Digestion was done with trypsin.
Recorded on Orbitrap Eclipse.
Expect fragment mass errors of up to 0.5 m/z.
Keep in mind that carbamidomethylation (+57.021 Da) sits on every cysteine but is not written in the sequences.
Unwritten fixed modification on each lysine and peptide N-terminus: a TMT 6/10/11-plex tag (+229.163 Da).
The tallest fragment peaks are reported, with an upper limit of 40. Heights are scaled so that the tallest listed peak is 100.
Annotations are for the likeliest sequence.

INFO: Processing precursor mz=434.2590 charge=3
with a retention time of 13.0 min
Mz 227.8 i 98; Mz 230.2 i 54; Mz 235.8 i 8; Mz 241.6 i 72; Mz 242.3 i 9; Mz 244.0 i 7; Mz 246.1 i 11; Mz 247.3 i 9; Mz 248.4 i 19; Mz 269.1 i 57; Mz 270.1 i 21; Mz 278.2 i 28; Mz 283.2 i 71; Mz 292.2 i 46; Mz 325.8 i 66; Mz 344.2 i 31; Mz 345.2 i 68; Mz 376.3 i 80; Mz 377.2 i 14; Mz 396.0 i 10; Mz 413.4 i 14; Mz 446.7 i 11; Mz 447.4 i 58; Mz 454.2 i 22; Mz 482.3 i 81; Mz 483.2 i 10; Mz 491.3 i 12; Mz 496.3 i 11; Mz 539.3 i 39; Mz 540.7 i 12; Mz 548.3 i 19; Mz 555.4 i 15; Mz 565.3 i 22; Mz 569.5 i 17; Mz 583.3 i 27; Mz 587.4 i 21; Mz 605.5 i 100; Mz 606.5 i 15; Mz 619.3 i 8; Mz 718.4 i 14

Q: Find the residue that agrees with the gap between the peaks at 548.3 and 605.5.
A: Difference 57.2, in line with glycine (G) (residue mass 57.0).

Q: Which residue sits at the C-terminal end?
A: The residue is lysine (K).

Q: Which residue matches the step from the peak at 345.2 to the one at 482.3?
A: The difference is 137.1, which corresponds to histidine (H), residue mass 137.1.

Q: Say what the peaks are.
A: {"y1": 376.3, "y2": 447.4, "y3": 548.3, "y4": 605.5, "y5": 718.4, "b1": 345.2, "b2": 482.3, "b2++": 241.6, "b3": 583.3, "b3++": 292.2, "y4-H2O": 587.4, "b3-H2O": 565.3, "a3": 555.4, "b7-H2O++ or a2": 454.2, "b2 iso1": 483.2, "y4 iso1": 606.5}

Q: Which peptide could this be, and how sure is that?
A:
1. DHTLGTAK | 99%

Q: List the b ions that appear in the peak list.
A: b1, b2 and b3.